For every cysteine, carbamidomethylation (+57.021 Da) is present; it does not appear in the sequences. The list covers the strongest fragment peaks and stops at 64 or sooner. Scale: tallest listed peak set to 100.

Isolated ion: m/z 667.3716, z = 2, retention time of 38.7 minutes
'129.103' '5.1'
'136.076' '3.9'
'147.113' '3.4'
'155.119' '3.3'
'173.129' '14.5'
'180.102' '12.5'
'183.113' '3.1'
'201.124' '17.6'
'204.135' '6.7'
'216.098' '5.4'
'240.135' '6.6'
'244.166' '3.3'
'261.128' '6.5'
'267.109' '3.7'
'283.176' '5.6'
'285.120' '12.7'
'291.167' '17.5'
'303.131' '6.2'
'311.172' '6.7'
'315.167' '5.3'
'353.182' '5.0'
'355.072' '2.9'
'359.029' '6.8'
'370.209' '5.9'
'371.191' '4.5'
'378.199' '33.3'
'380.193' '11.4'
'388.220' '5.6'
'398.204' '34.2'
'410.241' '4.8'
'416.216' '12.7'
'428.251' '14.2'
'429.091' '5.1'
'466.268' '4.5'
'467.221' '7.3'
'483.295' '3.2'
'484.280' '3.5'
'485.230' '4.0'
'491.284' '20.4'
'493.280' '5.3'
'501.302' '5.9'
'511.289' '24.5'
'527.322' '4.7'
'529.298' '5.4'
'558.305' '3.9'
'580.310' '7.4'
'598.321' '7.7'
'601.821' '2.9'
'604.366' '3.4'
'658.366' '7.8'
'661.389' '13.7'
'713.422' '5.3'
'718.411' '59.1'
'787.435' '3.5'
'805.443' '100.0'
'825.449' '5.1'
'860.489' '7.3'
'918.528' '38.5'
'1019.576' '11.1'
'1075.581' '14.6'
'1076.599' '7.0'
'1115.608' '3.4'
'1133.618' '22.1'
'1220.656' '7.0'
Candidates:
1) LSGGTLSGGILSSGK	confident
PTMs: none; Theoretical neutral mass: 1332.7249 Da; Mass error: +2.8 ppm; Matched intensity: 74%; Bond coverage: 14 of 14
Fragment assignments: 129.10: y1-H2O+, 147.11: y1+, 173.13: a2+, 183.11: b2-H2O+, 201.12: b2+, 204.14: y2+, 216.10: GGT internal, 240.14: b3-H2O+, 291.17: y3+, 303.13: SGGT internal, 315.17: b4+, 378.20: y4+, 388.22: a5+, 398.20: b5-H2O+, 416.22: b5+, 491.28: y5+, 501.30: a6+, 511.29: b6-H2O+, 529.30: b6+, 558.31: y13-H2O++, 598.32: b7-H2O+, 601.82: y14-H2O++, 604.37: y6+, 658.37: precursor-H2O++, 661.39: y7+, 718.41: y8+, 787.44: y9-H2O+, 805.44: y9+, 825.45: b10-H2O+, 918.53: y10+, 1019.58: y11+, 1076.60: y12+, 1115.61: y13-H2O+, 1133.62: y13+, 1220.66: y14+

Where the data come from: The sample derives from Homo sapiens. Fragmented by HCD.